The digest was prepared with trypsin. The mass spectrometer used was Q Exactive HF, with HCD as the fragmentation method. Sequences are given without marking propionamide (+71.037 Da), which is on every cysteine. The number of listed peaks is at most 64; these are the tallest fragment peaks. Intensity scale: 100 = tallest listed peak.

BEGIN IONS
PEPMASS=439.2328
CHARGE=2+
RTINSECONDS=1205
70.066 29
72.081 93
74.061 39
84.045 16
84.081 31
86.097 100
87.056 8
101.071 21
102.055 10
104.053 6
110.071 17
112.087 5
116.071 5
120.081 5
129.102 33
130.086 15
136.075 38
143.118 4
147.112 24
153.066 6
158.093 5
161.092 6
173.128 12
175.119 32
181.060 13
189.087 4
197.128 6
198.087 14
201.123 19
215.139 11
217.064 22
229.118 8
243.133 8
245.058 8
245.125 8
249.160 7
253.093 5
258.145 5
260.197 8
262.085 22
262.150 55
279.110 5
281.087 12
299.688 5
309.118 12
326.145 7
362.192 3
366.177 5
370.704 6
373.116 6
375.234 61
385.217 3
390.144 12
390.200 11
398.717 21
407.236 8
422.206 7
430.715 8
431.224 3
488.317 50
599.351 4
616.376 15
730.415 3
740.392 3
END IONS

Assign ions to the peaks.
y1 = 175.119 | y2 = 262.150 | y3 = 375.234 | y4 = 488.317 | y5 = 616.376 | y6 = 730.415 | b2 = 262.085 | b3 = 390.144 | y1-NH3 = 158.093 | y2-NH3 = 245.125 | y5-NH3 = 599.351 | y5-H2O²⁺ = 299.688 | b2-CH4SO = 198.087 | b2-NH3 = 245.058 | b3-CH4SO = 326.145 | b3-NH3 = 373.116 | p-NH3²⁺ = 430.715 | Q-NH3 immonium = 84.045 | L/I immonium = 86.097 | N immonium = 87.056 | Q immonium = 101.071 | M immonium = 104.053 | R-NH3 immonium = 112.087

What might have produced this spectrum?
M(ox)NQLLSR, very strong, 99%